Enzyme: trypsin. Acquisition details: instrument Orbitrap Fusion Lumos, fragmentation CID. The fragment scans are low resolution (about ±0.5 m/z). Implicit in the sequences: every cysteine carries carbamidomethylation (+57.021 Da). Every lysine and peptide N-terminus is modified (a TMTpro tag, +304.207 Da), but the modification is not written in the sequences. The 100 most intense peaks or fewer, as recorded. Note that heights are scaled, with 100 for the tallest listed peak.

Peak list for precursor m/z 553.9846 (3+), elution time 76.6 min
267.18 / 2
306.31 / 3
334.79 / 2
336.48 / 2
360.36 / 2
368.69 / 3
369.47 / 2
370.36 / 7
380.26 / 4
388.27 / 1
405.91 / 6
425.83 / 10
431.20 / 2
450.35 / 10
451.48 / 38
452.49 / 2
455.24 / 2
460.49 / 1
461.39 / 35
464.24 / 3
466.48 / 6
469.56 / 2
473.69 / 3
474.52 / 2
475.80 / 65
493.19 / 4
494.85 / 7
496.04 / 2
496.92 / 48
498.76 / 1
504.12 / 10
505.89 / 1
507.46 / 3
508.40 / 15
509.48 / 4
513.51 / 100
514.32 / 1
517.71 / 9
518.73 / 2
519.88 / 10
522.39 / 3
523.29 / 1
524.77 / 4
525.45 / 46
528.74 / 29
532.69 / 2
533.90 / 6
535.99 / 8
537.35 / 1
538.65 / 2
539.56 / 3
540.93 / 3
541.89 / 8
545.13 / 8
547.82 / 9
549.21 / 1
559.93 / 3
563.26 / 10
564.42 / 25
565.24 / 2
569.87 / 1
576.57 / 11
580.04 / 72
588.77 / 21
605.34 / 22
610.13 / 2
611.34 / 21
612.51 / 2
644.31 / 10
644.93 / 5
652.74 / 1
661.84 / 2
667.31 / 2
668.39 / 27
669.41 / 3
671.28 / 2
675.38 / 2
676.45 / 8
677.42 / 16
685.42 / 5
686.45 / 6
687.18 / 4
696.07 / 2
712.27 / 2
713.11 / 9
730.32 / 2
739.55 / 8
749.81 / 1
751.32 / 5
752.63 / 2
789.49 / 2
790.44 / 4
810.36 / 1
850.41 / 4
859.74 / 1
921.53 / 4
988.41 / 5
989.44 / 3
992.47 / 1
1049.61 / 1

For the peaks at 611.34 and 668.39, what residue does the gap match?
Here the gap is 57.05, a match for glycine (G) with its residue mass of 57.02.

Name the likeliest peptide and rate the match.
DALFVAAGCK
Confidence in the match: very high, 99%

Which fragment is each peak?
y1 +K	451.48
y2 +C	611.34
y3 +G	668.39
y4 +A	739.55
y5^2 +A	405.91
y7^2 +FV	528.74
b4	751.32
b5 +V	850.41
b5^2	425.83
b6 +A	921.53
b6^2	461.39
b7^2 +A	496.92
b8^2 +G	525.45
b9^2 +C	605.34
y1+i	452.49
y2+i	612.51
y3+i	669.41

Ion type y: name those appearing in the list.
y1, y2, y3, y4, y5 and y7.